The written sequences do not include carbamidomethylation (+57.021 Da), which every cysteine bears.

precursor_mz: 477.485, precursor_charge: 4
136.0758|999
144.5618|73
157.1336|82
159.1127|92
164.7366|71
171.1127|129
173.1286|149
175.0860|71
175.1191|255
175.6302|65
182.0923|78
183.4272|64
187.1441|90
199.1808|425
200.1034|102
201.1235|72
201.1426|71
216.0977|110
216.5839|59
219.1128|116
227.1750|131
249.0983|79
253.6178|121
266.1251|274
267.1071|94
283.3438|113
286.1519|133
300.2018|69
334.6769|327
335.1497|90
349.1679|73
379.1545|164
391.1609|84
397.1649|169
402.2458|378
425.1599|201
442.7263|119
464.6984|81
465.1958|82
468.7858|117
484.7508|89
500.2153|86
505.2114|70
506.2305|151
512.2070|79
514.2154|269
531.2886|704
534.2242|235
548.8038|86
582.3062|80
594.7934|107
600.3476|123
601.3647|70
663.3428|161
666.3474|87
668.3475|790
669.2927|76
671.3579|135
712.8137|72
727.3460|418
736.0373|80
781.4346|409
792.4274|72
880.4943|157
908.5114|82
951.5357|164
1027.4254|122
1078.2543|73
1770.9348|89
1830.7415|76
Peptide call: HQMHYMQAVIHEVQR, firm, 99%
Elemental formula: C82H127N27O22S2
Cleavages seen: 10 of 14
Protein match: Cytochrome P450 2F2-like (LOC127353444, A0A8P4G8B7)
Location: 340-354
Organism: Dicentrarchus labrax
Fragment matches: imm. Y (136.0758), AV internal (171.1127), y1 (175.1191), QA internal (200.1034), b2-NH3 (249.0983), b2 (266.1251), HE internal (267.1071), y2-NH3 (286.1519), y5++ (334.6769), b3-H2O (379.1545), b3 (397.1649), y3 (402.2458), b8-H2O++ (505.2114), a4 (506.2305), b8++ (514.2154), y4 (531.2886), b4 (534.2242), y5 (668.3475), y6 (781.4346), y7 (880.4943), y8 (951.5357), b8 (1027.4254)

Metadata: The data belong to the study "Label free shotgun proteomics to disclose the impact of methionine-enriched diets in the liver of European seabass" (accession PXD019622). Organism(s): Dicentrarchus labrax. Sample details: material: liver; time: 85 days of feeding. The protease here was trypsin. What were the spectra measured on? Q Exactive.